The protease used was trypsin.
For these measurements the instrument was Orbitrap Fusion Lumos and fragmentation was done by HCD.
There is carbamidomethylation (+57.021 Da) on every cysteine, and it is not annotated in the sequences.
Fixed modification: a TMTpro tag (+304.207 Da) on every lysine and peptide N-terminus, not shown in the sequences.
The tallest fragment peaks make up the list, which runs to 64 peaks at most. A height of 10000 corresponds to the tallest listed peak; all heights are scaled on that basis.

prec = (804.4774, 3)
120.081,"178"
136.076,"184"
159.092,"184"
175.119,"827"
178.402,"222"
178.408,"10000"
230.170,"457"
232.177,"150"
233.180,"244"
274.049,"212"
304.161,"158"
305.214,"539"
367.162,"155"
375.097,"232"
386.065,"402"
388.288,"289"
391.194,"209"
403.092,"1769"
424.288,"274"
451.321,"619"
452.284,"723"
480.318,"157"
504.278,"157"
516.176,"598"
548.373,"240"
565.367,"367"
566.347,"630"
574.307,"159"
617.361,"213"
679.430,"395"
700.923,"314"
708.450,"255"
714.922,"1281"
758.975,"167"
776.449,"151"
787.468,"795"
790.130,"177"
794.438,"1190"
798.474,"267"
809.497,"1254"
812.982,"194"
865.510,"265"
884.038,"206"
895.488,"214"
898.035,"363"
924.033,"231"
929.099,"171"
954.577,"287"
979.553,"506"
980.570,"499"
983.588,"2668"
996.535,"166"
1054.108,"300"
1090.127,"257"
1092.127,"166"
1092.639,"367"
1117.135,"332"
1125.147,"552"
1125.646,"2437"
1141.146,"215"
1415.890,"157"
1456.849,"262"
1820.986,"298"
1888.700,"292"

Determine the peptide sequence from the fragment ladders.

The precursor ion (m/z 804.4774, charge 3+) has a neutral mass of 2410.410 Da.

y series, read from the C-terminus, beginning at water plus a proton (19.018):
y1 175.119: +156.101 = R
y2 304.161: +129.042 = E
y3 391.194: +87.033 = S
y4 504.278: +113.084 = L/I
y5 617.361: +113.083 = L/I
y7 787.468: +170.107 = a mass that would fit A + V, or G + L/I
y9 983.588: +196.120 = a mass that would fit P + V
y10 1415.890: +432.302 = K(+304.21)
From the final y ion to the full peptide (MH+): 995.53 = an unread stretch

Start at 1.007 (a proton) and follow the b series from the N-terminus:
b1 452.284: +451.277 = F with the terminal +304.21
b2 565.367: +113.083 = L/I
b4 794.438: +229.071 = a mass that would fit D + N
b5 895.488: +101.050 = T
b6 996.535: +101.047 = T

Partial sequence: FL<gap 229.071>TTK<gap 196.120><gap 170.107>LLSER. Each L may be isoleucine.

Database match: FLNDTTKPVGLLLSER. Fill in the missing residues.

- ND: calculated 229.070, observed 229.071
- PV: calculated 196.121, observed 196.120
- GL: calculated 170.106, observed 170.107
The whole peptide comes to 2410.408 Da, against 2410.410 measured.

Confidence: 0.99
Matched peaks:
120.081,Imm-F
175.119,y1
304.161,y2
305.214,whole tag
391.194,y3
424.288,a1
452.284,b1
480.318,internal PVGLL
504.278,y4
565.367,b2
617.361,y5
708.450,y10++
714.922,b7++
758.975,y11++
787.468,y7
794.438,b4
798.474,parent-H2O+++
809.497,y12++
812.982,b9++
895.488,b5
898.035,b11++
924.033,y14++
954.577,b12++
980.570,y15++
983.588,y9
996.535,b6
1415.890,y10